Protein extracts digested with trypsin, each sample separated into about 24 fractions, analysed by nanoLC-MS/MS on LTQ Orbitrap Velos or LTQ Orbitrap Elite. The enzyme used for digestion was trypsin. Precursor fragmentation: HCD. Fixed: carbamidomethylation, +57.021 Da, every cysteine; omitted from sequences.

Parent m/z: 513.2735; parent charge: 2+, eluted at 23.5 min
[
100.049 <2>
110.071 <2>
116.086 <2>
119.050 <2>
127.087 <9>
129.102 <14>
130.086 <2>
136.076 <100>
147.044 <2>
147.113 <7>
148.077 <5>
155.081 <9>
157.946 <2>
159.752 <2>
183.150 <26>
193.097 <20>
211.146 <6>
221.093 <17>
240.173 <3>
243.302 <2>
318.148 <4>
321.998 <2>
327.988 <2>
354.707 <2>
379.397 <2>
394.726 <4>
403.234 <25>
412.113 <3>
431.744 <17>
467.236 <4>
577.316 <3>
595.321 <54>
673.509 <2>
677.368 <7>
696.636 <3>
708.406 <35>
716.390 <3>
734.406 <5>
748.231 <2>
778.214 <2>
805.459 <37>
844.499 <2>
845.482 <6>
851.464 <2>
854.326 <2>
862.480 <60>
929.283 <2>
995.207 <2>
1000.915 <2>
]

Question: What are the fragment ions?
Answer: y1 +K = 147.113, y4 +YRE = 595.321, y5 +I = 708.406, y5^2 = 354.707, y6 +P = 805.459, y6^2 = 403.234, y7 +G = 862.480, y7^2 = 431.744, b2 +YG = 221.093, b3 +P = 318.148, y1-18 = 129.102, y1-17 = 130.086, y4-18 = 577.316, a2 = 193.097, int. GP-28 = 127.087, int. GP = 155.081, int. PI-28 = 183.150, int. PI = 211.146, imm. Y = 136.076

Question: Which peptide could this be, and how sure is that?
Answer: YGPIYREK
Chance of being right: 0.99

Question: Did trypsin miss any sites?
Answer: Yes, 1; the enzyme did not cut after R6.

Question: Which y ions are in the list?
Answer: y1, y4, y5, y6 and y7.